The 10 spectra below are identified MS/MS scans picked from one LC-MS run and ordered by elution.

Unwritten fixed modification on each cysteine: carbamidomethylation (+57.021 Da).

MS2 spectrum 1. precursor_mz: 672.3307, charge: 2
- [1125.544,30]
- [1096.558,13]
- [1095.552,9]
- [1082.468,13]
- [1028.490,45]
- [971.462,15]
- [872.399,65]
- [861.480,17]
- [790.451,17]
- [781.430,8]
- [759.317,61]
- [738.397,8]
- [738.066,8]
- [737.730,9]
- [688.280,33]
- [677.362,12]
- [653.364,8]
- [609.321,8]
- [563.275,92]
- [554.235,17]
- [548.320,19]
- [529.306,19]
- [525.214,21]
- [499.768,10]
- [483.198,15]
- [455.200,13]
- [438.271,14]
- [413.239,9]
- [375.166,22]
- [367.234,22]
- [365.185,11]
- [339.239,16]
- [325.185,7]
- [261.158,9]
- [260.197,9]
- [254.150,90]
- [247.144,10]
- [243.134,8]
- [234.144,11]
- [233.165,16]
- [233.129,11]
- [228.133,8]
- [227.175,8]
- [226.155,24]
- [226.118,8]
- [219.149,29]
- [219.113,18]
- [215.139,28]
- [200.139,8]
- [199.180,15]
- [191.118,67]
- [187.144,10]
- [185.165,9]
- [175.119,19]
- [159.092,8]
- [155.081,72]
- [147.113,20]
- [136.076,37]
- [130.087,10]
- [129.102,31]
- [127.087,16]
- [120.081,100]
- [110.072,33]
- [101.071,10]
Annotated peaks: {"y1": 147.113, "y2": 234.144, "y3": 365.185, "y4": 525.214, "y5": 688.280, "y6": 759.317, "y7": 872.399, "y8": 971.462, "y9": 1028.490, "y10": 1125.544, "y10++": 563.275, "b2": 219.113, "y1-H2O": 129.102, "y1-NH3": 130.087, "a2": 191.118, "internal PG-CO": 127.087, "internal PG": 155.081, "internal PGV": 254.150, "internal PGVL": 367.234, "internal PGVLA": 438.271, "imm. F": 120.081, "imm. Y": 136.076}
Leading candidate: AFPGVLAYCMSK (almost certain)
Modified residues: only the fixed ones
Bonds covered: 10 of 11
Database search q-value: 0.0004

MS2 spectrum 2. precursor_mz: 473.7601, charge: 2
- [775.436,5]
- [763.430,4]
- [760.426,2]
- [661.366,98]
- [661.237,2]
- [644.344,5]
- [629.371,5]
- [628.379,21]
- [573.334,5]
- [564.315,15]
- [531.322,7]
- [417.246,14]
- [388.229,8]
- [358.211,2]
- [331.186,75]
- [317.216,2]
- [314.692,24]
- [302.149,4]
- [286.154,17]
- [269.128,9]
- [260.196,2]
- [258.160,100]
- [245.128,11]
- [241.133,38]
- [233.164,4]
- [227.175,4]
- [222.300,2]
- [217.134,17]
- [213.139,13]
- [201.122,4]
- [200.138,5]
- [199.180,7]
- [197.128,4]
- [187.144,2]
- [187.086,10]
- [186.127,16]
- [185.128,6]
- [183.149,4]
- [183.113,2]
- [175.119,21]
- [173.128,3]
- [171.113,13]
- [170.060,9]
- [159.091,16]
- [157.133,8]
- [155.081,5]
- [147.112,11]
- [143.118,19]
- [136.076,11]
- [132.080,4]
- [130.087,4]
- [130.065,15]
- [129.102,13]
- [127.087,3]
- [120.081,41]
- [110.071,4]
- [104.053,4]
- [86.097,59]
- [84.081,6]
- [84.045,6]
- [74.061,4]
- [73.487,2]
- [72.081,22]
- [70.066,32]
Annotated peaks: {"y1": 175.119, "y3": 417.246, "y4": 564.315, "y5": 661.366, "y5++": 331.186, "b2": 286.154, "y5-NH3": 644.344, "a2": 258.160, "internal VP": 197.128, "internal PF-CO": 217.134, "internal PF": 245.128, "internal PFL": 358.211, "imm. P": 70.066, "imm. V": 72.081, "imm. E-H2O": 84.045, "imm. L/I": 86.097, "imm. F": 120.081, "imm. W": 159.091}
Leading candidate: WVPFLER (almost certain)
Modified residues: none
Bonds covered: 4 of 6
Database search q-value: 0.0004

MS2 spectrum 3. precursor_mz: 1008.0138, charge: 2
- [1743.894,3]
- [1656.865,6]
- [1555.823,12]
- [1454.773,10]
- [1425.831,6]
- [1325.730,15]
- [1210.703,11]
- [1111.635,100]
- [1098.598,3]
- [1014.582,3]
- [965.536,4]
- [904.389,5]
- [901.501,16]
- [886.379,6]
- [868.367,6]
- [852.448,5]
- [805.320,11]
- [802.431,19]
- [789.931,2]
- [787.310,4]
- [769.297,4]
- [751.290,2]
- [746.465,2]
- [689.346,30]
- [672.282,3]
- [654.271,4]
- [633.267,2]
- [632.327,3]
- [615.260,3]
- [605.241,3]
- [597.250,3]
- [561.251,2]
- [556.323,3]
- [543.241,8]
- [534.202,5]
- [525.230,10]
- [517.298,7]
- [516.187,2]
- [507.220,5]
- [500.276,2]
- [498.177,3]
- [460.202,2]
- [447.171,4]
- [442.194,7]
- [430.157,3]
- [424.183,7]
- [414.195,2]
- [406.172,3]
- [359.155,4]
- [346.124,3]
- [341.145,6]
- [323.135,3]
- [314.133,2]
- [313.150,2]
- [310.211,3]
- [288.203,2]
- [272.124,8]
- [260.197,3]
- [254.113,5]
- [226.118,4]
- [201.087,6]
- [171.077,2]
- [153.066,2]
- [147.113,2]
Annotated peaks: {"y1": 147.113, "y2": 260.197, "y4": 517.298, "y5": 632.327, "y6": 689.346, "y7": 802.431, "y8": 901.501, "y9": 1014.582, "y10": 1111.635, "y10++": 556.323, "y11": 1210.703, "y12": 1325.730, "y13": 1454.773, "y14": 1555.823, "y15": 1656.865, "y16": 1743.894, "b2": 201.087, "b3": 272.124, "b4": 359.155, "b5": 460.202, "b6": 561.251, "b8": 805.320, "b9": 904.389, "y4-NH3": 500.276, "b3-H2O": 254.113, "b4-H2O": 341.145, "b5-H2O": 442.194, "b6-H2O": 543.241, "b7-H2O": 672.282, "b8-H2O": 787.310, "b9-H2O": 886.379, "internal VPI": 310.211, "internal TED": 346.124, "internal IGDQ": 414.195, "internal GDQE": 430.157, "internal TTED": 447.171}
Leading candidate: EAASTTEDVPIVIGDQEIK (almost certain)
Modified residues: none
Bonds covered: 16 of 18
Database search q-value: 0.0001

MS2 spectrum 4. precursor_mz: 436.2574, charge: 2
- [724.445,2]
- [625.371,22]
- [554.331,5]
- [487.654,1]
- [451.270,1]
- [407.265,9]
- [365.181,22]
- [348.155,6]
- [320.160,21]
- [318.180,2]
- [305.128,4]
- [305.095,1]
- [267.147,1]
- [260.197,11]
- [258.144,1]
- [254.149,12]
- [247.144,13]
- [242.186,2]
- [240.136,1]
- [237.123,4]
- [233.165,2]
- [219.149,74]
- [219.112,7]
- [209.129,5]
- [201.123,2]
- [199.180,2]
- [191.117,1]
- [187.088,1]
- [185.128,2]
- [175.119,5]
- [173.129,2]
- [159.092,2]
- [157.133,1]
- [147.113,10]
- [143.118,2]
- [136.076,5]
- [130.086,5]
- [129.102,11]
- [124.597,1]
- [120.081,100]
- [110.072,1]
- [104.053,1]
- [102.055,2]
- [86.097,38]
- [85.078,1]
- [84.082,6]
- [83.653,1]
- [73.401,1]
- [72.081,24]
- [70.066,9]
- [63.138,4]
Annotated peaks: {"y1": 147.113, "y2": 260.197, "y3": 407.265, "y4": 554.331, "y5": 625.371, "y6": 724.445, "b2": 247.144, "b3": 318.180, "y1-H2O": 129.102, "y1-NH3": 130.086, "y2-H2O": 242.186, "a2": 219.149, "internal AF-CO": 191.117, "internal AF": 219.112, "imm. V": 72.081, "imm. K-NH3": 84.082, "imm. L/I": 86.097, "imm. F": 120.081}
Leading candidate: FVAFFLK (almost certain)
Modified residues: none
Bonds covered: 6 of 6
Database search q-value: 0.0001

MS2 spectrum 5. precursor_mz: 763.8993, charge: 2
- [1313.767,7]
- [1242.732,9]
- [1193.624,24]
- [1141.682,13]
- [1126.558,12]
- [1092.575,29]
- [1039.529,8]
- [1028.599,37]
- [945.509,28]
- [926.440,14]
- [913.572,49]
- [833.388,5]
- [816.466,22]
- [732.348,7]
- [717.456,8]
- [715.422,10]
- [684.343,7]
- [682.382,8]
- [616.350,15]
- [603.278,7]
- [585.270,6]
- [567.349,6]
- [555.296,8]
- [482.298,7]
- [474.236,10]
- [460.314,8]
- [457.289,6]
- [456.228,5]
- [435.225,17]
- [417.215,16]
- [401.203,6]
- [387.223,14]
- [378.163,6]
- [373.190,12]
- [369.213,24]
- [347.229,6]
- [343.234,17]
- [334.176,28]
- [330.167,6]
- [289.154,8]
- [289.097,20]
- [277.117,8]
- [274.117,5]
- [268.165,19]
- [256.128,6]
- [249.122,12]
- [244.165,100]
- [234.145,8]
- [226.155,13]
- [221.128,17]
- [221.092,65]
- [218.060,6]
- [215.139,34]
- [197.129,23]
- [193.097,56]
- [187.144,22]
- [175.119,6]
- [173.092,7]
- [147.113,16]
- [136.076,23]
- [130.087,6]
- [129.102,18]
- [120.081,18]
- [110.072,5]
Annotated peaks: {"y1": 147.113, "y2": 244.165, "y3": 343.234, "y5": 616.350, "y6": 715.422, "y7": 816.466, "y8": 945.509, "y9": 1092.575, "y10": 1193.624, "b2": 221.092, "b3": 334.176, "b4": 435.225, "y1-H2O": 129.102, "y1-NH3": 130.087, "y2-H2O": 226.155, "b4-H2O": 417.215, "a2": 193.097, "internal VP": 197.129, "internal TF-CO": 221.128, "internal TF": 249.122, "internal FE": 277.117, "internal ETV": 330.167, "internal VCL": 373.190, "internal TVCL": 474.236, "imm. F": 120.081, "imm. Y": 136.076}
Leading candidate: GYLTFETVCLVPK (almost certain)
Modified residues: only the fixed ones
Bonds covered: 10 of 12
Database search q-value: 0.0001
Likely co-fragmented peptide: LTATIDPVSGIIISK/2 at m/z 764.45, with b2 215.139, y2 234.145, y3 347.229, b4 387.223, y4 460.314, y7 717.456, y9 913.572, y10 1028.599, y11 1141.682, y12 1242.732, y13 1313.767

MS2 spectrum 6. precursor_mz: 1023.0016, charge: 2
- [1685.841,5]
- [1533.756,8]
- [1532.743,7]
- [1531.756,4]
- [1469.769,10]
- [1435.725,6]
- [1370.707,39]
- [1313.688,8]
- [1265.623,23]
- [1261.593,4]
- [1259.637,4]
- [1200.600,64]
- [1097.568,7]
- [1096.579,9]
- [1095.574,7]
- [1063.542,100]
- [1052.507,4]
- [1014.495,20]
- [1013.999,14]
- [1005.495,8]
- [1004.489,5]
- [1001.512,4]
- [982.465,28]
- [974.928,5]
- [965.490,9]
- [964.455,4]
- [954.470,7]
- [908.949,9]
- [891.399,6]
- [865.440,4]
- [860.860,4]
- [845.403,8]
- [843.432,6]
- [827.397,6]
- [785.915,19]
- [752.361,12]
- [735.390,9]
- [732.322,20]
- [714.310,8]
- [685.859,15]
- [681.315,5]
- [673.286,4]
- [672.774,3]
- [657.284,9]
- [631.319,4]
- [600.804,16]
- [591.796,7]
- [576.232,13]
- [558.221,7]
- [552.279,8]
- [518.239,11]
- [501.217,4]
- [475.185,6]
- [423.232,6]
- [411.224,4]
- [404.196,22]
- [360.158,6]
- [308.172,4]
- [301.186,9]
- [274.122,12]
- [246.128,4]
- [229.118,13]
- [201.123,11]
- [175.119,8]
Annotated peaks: {"y1": 175.119, "y3": 423.232, "y4": 552.279, "y5": 681.315, "y6": 752.361, "y7": 865.440, "y9": 1063.542, "y10": 1200.600, "y10++": 600.804, "y11": 1313.688, "y12": 1370.707, "y12++": 685.859, "y13": 1469.769, "y13++": 735.390, "y14++": 785.915, "y15": 1685.841, "y15++": 843.432, "y16++": 908.949, "y17++": 965.490, "b2": 229.118, "b3": 360.158, "b4": 475.185, "b5": 576.232, "b7": 732.322, "b8": 845.403, "b9": 982.465, "y10-H2O++": 591.796, "b5-H2O": 558.221, "b6-H2O": 657.284, "b7-H2O": 714.310, "b8-H2O": 827.397, "b9-H2O": 964.455, "a2": 201.123, "a9": 954.470, "precursor-H2O++": 1013.999, "precursor-NH3++": 1014.495, "internal GIH": 308.172}
Leading candidate: DLMDTVGIHPTIAEEFTR (almost certain)
Modified residues: none
Bonds covered: 15 of 17
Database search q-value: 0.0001

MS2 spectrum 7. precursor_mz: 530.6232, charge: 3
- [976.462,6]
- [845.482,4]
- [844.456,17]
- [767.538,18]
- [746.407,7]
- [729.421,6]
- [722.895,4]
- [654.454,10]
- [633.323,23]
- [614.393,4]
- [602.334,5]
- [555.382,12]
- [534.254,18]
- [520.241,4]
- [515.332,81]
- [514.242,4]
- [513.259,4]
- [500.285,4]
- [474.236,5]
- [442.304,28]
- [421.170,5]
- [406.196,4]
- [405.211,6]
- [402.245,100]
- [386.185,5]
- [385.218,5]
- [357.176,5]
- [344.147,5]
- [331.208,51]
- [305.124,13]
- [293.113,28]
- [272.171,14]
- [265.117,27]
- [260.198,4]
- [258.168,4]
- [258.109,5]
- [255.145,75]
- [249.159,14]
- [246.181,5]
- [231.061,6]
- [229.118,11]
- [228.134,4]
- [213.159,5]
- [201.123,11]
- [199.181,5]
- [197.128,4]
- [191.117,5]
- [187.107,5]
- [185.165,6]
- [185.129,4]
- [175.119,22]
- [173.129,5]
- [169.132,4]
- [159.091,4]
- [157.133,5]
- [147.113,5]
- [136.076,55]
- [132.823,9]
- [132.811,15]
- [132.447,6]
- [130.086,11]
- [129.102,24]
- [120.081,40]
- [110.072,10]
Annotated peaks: {"y1": 175.119, "y3": 331.208, "y4": 402.245, "y5": 515.332, "y5++": 258.168, "y6": 614.393, "y7": 729.421, "y8": 844.456, "b3": 405.211, "b4": 534.254, "b5": 633.323, "b6": 746.407, "b8": 976.462, "y4-NH3": 385.218, "a2": 249.159, "internal IA-CO": 157.133, "internal IA": 185.129, "internal VI-CO": 185.165, "internal EV-CO": 201.123, "internal VI": 213.159, "internal AGV": 228.134, "internal EV": 229.118, "internal DD": 231.061, "internal QE": 258.109, "internal IDD": 344.147, "internal QEV": 357.176, "internal YQE": 421.170, "internal YQEV": 520.241, "imm. Y": 136.076}
Leading candidate: IYQEVIDDVIAGVR (almost certain)
Modified residues: none
Bonds covered: 10 of 13
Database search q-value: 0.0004

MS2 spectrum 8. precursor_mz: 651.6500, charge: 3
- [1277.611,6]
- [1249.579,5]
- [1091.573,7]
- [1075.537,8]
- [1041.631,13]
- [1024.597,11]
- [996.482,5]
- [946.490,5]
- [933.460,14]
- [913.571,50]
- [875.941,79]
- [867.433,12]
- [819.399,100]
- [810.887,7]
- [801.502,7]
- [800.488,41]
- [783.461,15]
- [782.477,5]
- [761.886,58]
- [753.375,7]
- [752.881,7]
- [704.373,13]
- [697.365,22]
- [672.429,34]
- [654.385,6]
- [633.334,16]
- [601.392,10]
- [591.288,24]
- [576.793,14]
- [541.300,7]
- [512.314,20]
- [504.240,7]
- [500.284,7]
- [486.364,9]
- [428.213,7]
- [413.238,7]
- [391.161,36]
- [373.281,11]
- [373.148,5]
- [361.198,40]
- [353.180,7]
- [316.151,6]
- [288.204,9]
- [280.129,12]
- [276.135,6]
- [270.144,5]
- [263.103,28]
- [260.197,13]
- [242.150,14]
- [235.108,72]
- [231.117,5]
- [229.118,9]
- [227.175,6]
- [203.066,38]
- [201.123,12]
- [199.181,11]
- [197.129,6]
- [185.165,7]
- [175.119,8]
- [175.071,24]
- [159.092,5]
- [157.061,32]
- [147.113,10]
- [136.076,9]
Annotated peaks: {"y1": 175.119, "y2": 361.198, "y4": 591.288, "y5": 704.373, "y6": 867.433, "y7": 996.482, "y8++": 576.793, "y9++": 633.334, "y10++": 697.365, "y11++": 761.886, "y12++": 819.399, "y13++": 875.941, "y14++": 933.460, "b2": 203.066, "b3": 316.151, "b10": 1249.579, "y11-H2O++": 752.881, "y11-NH3++": 753.375, "y12-NH3++": 810.887, "a2": 175.071, "internal DL-CO": 201.123, "internal DL": 229.118, "internal QL": 242.150, "imm. Y": 136.076, "imm. W": 159.092}
Leading candidate: SDLDEQLREYITEWR (almost certain)
Modified residues: none
Bonds covered: 13 of 14
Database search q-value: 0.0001
Likely co-fragmented peptide: DFQLQADIILK/2 at m/z 652.37, with y1 147.113, y2 260.197, b2 263.103, y3 373.281, b3 391.161, y4 486.364, y5 601.392, y6 672.429, y7 800.488, y8 913.571, y9 1041.631

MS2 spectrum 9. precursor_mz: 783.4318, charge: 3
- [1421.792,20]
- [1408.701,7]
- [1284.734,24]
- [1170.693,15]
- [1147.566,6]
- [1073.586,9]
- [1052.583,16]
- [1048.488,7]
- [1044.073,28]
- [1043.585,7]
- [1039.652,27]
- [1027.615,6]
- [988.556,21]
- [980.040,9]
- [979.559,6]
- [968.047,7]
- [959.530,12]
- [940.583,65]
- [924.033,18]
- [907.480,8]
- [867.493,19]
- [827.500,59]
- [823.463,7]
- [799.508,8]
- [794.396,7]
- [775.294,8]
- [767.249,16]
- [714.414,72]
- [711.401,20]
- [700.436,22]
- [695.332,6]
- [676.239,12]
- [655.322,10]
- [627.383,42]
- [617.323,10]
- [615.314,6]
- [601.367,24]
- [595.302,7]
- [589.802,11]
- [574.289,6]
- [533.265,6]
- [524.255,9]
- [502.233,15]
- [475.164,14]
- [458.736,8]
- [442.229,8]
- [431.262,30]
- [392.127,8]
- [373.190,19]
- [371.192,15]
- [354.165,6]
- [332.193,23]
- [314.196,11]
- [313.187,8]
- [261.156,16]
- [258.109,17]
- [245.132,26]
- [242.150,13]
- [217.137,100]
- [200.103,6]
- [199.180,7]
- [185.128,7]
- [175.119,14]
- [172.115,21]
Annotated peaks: {"y1": 175.119, "y5": 627.383, "y5++": 314.196, "y6": 714.414, "y7": 827.500, "y8": 940.583, "y9": 1039.652, "y10": 1170.693, "y11": 1284.734, "y12": 1421.792, "y12++": 711.401, "y15++": 867.493, "y16++": 924.033, "y17++": 988.556, "y18++": 1052.583, "b2": 245.132, "b3": 373.190, "b4": 502.233, "b5": 615.314, "b10++": 589.802, "b11++": 655.322, "b12": 1408.701, "y14-NH3++": 823.463, "y17-NH3++": 980.040, "y18-H2O++": 1043.585, "y18-NH3++": 1044.073, "a2": 217.137, "internal LA": 185.128, "internal AQ": 200.103, "internal LQ": 242.150, "internal QE": 258.109, "internal LAQ": 313.187, "internal LQE": 371.192, "internal QELA": 442.229}
Leading candidate: MLQELAQIHNMVIISPILER (almost certain)
Modified residues: none
Bonds covered: 13 of 19
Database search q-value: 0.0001

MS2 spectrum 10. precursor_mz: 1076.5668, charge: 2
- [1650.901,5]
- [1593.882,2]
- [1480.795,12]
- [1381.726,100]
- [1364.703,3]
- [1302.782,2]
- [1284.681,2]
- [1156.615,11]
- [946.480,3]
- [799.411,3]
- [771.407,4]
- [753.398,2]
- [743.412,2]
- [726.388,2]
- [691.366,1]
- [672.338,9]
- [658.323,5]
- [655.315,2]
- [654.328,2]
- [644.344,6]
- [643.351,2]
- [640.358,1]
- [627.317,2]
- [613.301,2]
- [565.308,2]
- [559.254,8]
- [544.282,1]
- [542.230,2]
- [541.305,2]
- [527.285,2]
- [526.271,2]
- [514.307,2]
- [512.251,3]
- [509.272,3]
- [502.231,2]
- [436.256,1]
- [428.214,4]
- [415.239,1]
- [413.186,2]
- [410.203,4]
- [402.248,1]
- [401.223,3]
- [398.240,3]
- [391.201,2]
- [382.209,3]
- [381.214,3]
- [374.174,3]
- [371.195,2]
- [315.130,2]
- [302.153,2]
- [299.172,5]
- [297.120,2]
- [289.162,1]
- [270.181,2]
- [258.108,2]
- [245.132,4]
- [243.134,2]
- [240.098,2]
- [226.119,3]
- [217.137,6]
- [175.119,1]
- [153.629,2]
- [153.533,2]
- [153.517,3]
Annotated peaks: {"y1": 175.119, "y2": 289.162, "y3": 402.248, "y4": 565.308, "y6": 799.411, "y7": 946.480, "y9": 1156.615, "y10": 1284.681, "y11": 1381.726, "y11++": 691.366, "y12": 1480.795, "y13": 1593.882, "y14": 1650.901, "b2": 245.132, "b3": 374.174, "b4": 502.231, "b5": 559.254, "b6": 672.338, "b7": 771.407, "y11-NH3": 1364.703, "b5-NH3": 542.230, "b6-H2O": 654.328, "b6-NH3": 655.315, "b7-H2O": 753.398, "a2": 217.137, "a6": 644.344, "a7": 743.412, "internal PQ": 226.119, "internal EQ-H2O": 240.098, "internal IE": 243.134, "internal EQ": 258.108, "internal GLV": 270.181, "internal EQG-H2O": 297.120, "internal QGL": 299.172, "internal EQG": 315.130, "internal IEQ": 371.195, "internal YLN": 391.201, "internal QGLV": 398.240, "internal IEQG": 428.214, "internal PQPI": 436.256}
Leading candidate: MIEQGLVPQPIFSFYLNR (almost certain)
Modified residues: none
Bonds covered: 14 of 17
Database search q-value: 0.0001

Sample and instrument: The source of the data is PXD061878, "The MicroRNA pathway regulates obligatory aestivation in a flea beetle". Sample from Psylliodes chrysocephalus. Conditions of this sample: material: whole body, adult females (pool of 4). The enzyme used for digestion was trypsin. Recorded with HCD fragmentation (instrument: Q Exactive).